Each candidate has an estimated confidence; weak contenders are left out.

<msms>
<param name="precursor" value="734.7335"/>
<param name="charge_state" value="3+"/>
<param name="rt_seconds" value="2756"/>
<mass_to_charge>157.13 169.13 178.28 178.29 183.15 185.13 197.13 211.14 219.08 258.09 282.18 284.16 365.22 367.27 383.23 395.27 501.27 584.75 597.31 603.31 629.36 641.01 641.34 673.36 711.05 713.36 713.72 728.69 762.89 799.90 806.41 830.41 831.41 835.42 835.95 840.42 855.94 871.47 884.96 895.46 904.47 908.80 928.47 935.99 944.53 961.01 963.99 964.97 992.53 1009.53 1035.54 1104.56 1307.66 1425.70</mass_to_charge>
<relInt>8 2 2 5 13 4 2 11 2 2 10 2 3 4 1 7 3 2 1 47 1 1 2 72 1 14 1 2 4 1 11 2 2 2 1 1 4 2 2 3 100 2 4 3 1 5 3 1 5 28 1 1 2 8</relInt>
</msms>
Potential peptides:
  ALPLPVSVPSHC[+57.0215]ALMKPAADK (confidence 0.99)
Modifications: carbamidomethylation on C12; Monoisotopic mass: 2201.1701 Da; Error: +3.9 ppm; Intensity explained: 76%; Bonds covered: 12 of 20; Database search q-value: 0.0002; Organism: Escherichia coli; Stretches of unproven order: P9-H11, A13-M15, P17-K21
Peaks accounted for:
157.13  a2
169.13  int PV-CO
183.15  int LP-CO
185.13  b2
197.13  int PV
211.14  int LP
282.18  b3
284.16  int PVS
367.27  a4
383.23  int PVSV
395.27  b4
501.27  y5
629.36  y6
641.01  y18+++
641.34  y18+++ isotope
673.36  y19+++
711.05  y20+++
713.36  y13++
762.89  y14++
806.41  y15++
855.94  y16++
895.46  y17-H2O++
904.47  y17++
944.53  y9
961.01  y18++
1009.53  y19++
1104.56  y10
1425.70  y13

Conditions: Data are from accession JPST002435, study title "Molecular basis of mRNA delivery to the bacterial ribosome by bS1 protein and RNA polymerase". The origin of the sample is Escherichia coli. Conditions of this sample: fraction: peptide SEC fraction 8. Proteolytic enzyme: trypsin. Setup: Orbitrap Fusion Lumos, HCD.